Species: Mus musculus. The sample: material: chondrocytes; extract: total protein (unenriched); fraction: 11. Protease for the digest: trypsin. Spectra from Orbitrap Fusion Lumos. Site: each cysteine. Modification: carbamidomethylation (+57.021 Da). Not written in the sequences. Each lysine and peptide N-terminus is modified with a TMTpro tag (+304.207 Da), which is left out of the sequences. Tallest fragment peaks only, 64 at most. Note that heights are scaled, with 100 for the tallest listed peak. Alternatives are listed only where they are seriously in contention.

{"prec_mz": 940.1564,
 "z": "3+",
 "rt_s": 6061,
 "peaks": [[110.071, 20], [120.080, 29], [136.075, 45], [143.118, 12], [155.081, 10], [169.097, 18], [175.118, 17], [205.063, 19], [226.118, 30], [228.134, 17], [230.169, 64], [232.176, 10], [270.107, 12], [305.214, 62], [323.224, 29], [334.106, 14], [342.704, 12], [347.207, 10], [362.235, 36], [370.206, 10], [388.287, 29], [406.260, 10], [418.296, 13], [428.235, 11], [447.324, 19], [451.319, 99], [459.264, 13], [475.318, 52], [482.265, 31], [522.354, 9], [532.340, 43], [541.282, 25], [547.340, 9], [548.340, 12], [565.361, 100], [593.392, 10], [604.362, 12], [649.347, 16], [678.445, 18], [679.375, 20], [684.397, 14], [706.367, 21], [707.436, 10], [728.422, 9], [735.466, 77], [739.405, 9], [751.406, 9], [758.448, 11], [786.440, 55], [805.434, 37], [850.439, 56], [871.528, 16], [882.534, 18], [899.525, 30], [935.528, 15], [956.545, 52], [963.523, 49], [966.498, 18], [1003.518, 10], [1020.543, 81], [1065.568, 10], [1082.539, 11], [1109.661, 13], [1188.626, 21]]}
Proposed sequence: GIGM(ox)GNLGPAGM(ox)GMEGIGFGINK
Reliability: 50%
Other possibilities: GIGM(ox)GNLGPAGMGM(ox)EGIGFGINK - 45%
The doubt is over which residue is modified.
From protein: Heterogeneous nuclear ribonucleoprotein M (Hnrnpm, Q9D0E1)
Protein's organism: Mus musculus
Neutral mass: 2817.447 Da
Identified fragments (first sequence): 120.080 Imm-F; 155.081 internal-GP; 169.097 internal-PA; 205.063 internal-GM(ox); 226.118 internal-GPA; 228.134 internal-NL; 305.214 intact tag; 362.235 b1+; 447.324 a2+; 451.319 y1+; 475.318 b2+; 532.340 b3+; 548.340 y2-NH3+; 565.361 y2+; 678.445 y3+; 679.375 b4+; 735.466 y4+; 786.440 b6-CH4SO+; 850.439 b6+; 882.534 y5+; 899.525 b7-CH4SO+; 935.528 a7+; 956.545 b8-CH4SO+; 963.523 b7+; 1003.518 b8-NH3+; 1020.543 b8+; 1109.661 y8+; 1188.626 b10+